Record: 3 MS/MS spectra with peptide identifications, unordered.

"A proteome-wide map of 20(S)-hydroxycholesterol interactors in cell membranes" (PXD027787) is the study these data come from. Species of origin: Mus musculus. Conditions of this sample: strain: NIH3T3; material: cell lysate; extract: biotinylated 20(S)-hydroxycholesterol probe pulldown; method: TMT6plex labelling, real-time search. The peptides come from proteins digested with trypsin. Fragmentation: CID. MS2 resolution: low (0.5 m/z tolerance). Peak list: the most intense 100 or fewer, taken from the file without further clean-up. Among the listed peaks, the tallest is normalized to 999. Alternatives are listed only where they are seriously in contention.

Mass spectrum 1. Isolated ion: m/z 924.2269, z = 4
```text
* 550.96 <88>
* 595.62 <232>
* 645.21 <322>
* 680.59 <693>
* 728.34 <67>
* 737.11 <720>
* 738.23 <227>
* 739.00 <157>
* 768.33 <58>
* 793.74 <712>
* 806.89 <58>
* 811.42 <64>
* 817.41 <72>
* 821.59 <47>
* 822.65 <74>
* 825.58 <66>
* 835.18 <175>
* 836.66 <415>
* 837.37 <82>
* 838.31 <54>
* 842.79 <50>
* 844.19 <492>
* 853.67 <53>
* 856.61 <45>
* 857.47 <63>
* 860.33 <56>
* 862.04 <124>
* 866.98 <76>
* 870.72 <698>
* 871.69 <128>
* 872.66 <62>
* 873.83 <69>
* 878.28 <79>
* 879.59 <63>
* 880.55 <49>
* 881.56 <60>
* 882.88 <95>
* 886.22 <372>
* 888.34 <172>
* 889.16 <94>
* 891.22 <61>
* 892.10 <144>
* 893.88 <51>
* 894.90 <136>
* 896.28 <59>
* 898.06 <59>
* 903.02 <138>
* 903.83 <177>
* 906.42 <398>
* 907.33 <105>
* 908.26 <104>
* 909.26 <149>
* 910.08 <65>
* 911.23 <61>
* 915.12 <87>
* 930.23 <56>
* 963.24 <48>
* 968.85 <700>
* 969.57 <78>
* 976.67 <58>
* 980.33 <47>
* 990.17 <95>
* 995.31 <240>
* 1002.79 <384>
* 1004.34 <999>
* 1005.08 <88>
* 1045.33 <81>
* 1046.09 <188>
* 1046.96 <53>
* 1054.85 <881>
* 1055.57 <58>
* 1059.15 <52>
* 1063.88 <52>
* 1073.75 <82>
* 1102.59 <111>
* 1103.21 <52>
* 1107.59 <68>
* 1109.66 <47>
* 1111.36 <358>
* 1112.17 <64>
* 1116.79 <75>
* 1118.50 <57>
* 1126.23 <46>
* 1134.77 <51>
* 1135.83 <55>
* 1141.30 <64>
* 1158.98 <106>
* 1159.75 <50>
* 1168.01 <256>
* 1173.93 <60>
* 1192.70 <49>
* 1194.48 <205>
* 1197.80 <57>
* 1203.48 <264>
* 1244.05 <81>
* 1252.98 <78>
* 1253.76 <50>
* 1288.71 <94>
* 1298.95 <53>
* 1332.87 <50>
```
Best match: [TMT6plex]-DLGGSSAATEAVAILTATYPVGHM[Oxidation]PYGWLTEIR as its M+1 isotope (confidence 85%)
Calculated mass: 3691.8759 Da
Backbone bonds with an ion: 9 of 32
Fragment matches: 1004.34 y17^2, 1054.85 y18^2, 968.85 y16^2, 870.72 b17-H2O^2, 844.19 b16^2, 836.66 y14^2, 1002.79 b19-H2O^2, 1111.36 y19^2, 1203.48 y21^2, 1168.01 y20^2, 835.18 b16-H2O^2, 888.34 b8, 889.16 b8 13C, 1288.71 b12, 1118.50 b10

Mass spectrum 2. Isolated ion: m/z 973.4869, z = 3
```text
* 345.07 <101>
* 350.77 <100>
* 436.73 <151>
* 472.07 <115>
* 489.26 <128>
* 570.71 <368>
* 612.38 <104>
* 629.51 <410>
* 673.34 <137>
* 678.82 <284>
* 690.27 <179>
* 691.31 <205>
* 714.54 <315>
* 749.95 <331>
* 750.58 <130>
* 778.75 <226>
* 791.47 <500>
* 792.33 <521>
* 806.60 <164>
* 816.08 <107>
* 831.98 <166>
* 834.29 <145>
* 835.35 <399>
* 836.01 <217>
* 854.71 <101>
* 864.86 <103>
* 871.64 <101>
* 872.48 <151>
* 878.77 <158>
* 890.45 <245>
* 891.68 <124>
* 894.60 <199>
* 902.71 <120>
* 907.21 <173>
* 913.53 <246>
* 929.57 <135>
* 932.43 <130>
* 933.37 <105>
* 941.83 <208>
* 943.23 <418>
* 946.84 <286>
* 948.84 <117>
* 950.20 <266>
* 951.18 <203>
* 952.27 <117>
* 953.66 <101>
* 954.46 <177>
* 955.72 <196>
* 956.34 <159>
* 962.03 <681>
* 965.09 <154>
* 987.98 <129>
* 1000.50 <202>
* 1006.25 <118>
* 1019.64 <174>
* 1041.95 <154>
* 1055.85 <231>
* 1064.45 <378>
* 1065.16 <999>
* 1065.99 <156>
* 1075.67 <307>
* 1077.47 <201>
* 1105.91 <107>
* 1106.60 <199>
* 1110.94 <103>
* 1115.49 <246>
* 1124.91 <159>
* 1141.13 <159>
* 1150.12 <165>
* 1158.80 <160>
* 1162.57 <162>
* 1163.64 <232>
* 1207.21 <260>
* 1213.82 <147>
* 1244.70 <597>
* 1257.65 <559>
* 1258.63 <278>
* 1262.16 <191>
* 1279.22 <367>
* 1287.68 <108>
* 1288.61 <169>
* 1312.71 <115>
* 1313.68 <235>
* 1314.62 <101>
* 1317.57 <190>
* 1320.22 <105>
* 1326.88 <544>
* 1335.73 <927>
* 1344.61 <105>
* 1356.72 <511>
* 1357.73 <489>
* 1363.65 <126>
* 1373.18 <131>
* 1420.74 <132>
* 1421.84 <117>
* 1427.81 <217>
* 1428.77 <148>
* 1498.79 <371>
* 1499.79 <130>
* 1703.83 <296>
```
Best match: [TMT6plex]-AAQEADGAGSAVVAAGGGSSGQVTSNGSIGR (confidence 99%)
Calculated mass: 2917.4329 Da
Backbone bonds with an ion: 15 of 30
Fragment matches: 1257.65 b12, 1356.72 b13, 791.47 y8, 1357.73 b13 13C, 629.51 b4 or b12^2, 835.35 b18^2, 1064.45 b23^2, 1498.79 b15, 749.95 b15^2, 714.54 b14^2, 1075.67 y11, 1258.63 b12 13C, 913.53 b20-H2O^2, 890.45 y9, 1427.81 b14, 1000.50 b9, 690.27 y7, 1288.61 y14-H2O, 1162.57 y12, 1158.80 b25^2, 1428.77 b14 13C, 673.34 y7-NH3 or y15-H2O^2, 1420.74 y16, 1499.79 b15 13C, 489.26 y5, 1363.65 y15, 1421.84 y16 13C, 1287.68 b28^2, 612.38 b4-NH3

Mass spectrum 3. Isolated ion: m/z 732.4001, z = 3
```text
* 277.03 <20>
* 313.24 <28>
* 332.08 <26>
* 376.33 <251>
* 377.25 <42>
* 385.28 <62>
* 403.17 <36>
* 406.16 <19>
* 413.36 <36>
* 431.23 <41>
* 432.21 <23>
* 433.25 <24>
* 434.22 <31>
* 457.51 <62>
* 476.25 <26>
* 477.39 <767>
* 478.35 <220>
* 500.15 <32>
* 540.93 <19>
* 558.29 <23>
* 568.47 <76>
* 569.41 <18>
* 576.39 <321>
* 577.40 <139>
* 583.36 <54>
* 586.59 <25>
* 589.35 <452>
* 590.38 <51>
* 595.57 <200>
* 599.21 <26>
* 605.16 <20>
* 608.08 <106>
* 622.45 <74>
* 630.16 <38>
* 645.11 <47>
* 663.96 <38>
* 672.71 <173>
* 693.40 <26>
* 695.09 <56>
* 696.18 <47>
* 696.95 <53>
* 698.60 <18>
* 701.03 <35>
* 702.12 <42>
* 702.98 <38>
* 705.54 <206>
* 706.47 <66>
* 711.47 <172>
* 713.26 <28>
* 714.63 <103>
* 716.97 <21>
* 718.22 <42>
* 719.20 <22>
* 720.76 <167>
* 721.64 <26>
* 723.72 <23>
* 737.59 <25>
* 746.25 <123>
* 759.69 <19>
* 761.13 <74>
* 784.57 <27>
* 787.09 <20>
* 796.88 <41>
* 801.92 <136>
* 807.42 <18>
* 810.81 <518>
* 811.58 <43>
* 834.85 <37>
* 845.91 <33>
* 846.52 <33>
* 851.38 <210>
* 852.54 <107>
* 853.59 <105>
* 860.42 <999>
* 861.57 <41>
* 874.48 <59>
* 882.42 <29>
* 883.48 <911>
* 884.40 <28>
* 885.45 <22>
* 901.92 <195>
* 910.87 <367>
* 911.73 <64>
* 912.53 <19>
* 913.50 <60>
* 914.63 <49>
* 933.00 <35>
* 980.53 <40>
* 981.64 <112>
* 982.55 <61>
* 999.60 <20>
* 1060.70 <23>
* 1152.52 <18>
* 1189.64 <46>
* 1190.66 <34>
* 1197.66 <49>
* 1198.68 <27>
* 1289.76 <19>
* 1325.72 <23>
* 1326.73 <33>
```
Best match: ESDVPLK[TMT6plex]SEEFEVTK[TMT6plex] (confidence 99%)
Calculated mass: 2194.1775 Da
Backbone bonds with an ion: 9 of 14
Fragment matches: 860.42 b13^2, 883.48 y11^2, 477.39 y2, 810.81 b12^2, 589.35 y11^3, 910.87 b14^2, 576.39 y3, 376.33 y1, 478.35 y2 13C, 851.38 b13-H2O^2 or b13-NH3^2, 705.54 y4, 901.92 b14-H2O^2 or b14-NH3^2, 672.71 b10^2, 577.40 y3 13C, 746.25 b11^2, 981.64 y6, 852.54 y5, 608.08 b9^2, 706.47 y4 13C, 982.55 y6 13C, 1197.66 y8, 377.25 y1 13C, 431.23 b4, 1198.68 y8 13C, 332.08 b3, 1325.72 b10-H2O